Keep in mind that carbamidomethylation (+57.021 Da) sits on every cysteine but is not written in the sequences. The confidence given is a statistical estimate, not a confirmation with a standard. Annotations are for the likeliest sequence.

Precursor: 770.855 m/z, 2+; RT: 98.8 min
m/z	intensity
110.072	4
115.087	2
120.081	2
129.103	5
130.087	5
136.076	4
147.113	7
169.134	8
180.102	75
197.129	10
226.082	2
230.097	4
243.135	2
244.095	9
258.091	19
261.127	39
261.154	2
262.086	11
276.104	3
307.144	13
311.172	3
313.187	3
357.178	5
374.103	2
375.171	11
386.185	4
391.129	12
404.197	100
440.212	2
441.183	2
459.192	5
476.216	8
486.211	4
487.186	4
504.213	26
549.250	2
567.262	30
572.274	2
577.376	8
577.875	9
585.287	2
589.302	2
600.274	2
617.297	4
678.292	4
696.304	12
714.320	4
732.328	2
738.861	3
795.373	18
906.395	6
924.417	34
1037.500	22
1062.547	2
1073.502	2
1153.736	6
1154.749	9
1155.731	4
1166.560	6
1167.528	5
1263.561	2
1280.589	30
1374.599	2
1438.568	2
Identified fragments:
y1 +K: 147.113
y2 +C: 307.144
y3 +P: 404.197
y4 +Y: 567.262
y5 +E: 696.304
y6 +V: 795.373
y7 +E: 924.417
y8 +I: 1037.500
y10 +NE: 1280.589
y11²⁺ +M(+15.99): 714.320
b2 +IM(+15.99): 261.127
b3 +N: 375.171
b4 +E: 504.213
b5 +I: 617.297
y1-H2O: 129.103
y1-NH3: 130.087
y3-H2O: 386.185
y4-H2O: 549.250
y5-H2O: 678.292
y10-NH3: 1263.561
b2-CH4SO: 197.129
b3-CH4SO: 311.172
b4-CH4SO: 440.212
b4-NH3: 487.186
b5-NH3: 600.274
a4: 476.216
a5: 589.302
precursor-CH4SO²⁺: 738.861
int NE-H2O: 226.082
int PC-CO: 230.097
int EI: 243.135
int NE: 244.095
int PC: 258.091
int M(+15.99)N: 262.086
int NEI: 357.178
int M(+15.99)NE: 391.129
imm Y: 136.076
Possible identities:
#1 IM(+15.99)NEIEVEYPCK 99%
Modified residues: oxidation on M2
Elemental formula: C66H105N15O23S2
Calculated monoisotopic mass: 1539.6949 Da
Bond coverage: 11 of 11
Neutral mass: 1539.695 Da
Residues the ladder does not order: none

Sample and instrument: The proteins underwent trypsin digestion.